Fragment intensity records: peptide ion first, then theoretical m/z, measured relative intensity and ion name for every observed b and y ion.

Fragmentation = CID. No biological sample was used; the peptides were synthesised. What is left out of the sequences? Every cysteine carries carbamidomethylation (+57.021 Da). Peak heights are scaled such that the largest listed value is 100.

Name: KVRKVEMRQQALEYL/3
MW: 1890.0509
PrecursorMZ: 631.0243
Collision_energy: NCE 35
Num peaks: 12
295.165 7 y2
514.313 1 b8++
578.343 12 b9++
608.329 1 y5
611.435 1 b5
642.372 2 b10++
677.890 7 b11++
734.432 23 b12++
798.954 100 b13++
871.518 2 b7
880.485 45 b14++
881.985 10 y14++

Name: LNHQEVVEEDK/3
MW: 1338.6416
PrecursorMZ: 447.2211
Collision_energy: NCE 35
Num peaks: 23
147.113 1 y1
260.616 1 y4++
262.140 11 y2
310.150 29 y5++
311.651 13 b5++
359.685 7 y6++
361.185 51 b6++
365.193 3 b3
391.182 10 y3
410.719 25 b7++
475.241 5 b8++
488.235 2 y8++
493.252 3 b4
520.225 64 y4
539.762 7 b9++
556.765 7 y9++
597.275 2 b10++
613.786 24 y10++
619.293 100 y5
622.294 18 b5
718.362 10 y6
721.363 28 b6
820.431 4 b7

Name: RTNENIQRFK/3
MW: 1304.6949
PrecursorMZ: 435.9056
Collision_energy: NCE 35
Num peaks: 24
129.582 6 b2++
147.113 6 y1
225.645 5 y3++
251.124 8 b4++
258.156 9 b2
289.674 9 y4++
294.181 8 y2
308.146 7 b5++
346.216 29 y5++
364.688 5 b6++
372.199 38 b3
403.238 46 y6++
450.282 30 y3
467.759 3 y7++
501.242 60 b4
506.768 32 b8++
524.780 15 y8++
575.304 3 y9++
578.341 100 y4
580.302 40 b9++
615.284 85 b5
691.425 20 y5
728.369 8 b6
805.468 3 y6

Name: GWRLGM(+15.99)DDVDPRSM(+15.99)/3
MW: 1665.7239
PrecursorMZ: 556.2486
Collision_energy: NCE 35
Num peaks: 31
244.108 4 b2
253.085 9 y2
285.661 1 b5++
311.137 5 y5++
359.179 3 b6++
360.671 5 y6++
400.209 9 b3
409.186 2 y3
416.692 4 b7++
418.184 2 y7++
474.206 33 b8++
475.698 9 y8++
506.239 100 y4
513.293 7 b4
523.740 56 b9++
549.216 4 y9++
570.315 2 b5
581.253 49 b10++
621.266 50 y5
634.268 5 y11++
707.830 3 b12++
712.319 8 y12++
717.350 4 b6
720.334 13 y6
751.346 3 b13++
832.377 3 b7
835.361 2 y7
947.404 8 b8
950.388 2 y8
1046.472 3 b9
1161.499 3 b10